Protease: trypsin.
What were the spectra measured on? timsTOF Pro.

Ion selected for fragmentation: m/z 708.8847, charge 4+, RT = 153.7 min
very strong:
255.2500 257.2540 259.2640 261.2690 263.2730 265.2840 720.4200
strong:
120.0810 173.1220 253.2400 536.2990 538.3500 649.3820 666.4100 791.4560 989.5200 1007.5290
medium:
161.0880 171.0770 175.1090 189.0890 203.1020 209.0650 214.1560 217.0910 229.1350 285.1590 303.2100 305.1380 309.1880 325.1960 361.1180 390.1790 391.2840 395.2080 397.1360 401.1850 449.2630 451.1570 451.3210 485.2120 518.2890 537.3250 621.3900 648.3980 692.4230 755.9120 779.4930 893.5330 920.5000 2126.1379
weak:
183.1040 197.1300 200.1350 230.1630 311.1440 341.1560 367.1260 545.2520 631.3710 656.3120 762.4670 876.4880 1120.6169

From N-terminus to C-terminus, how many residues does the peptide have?
Length: 21 residues.

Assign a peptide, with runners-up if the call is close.
[TMTpro]-SGSLAAESIFNQLTSENLQSK[TMTpro] (confident)

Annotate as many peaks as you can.
720.4200: b5+
649.3820: b4+
120.0810: immonium F
538.3500: y2+
791.4560: b6+
666.4100: y3+
536.2990: b3+
989.5200: b8-H2O+
1007.5290: b8+
920.5000: b7+
451.3210: y1+
518.2890: b3-H2O+
621.3900: a4+
648.3980: y3-H2O+
779.4930: y4+
893.5330: y5+
449.2630: b2+
390.1790: int. FNQ
692.4230: a5+
325.1960: y3-NH3++
762.4670: y4-NH3+
631.3710: b4-H2O+
1120.6169: b9+

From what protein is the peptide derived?
Electron transfer flavoprotein-ubiquinone oxidoreductase (Etfdh, A0A8C2N3Y3), residues 406 to 426; the same sequence is also encoded elsewhere (other genes: 1).

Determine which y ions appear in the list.
y1, y2, y3, y4 and y5.

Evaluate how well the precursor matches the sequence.
The calculated m/z is 708.8863, so the error is -2.3 ppm.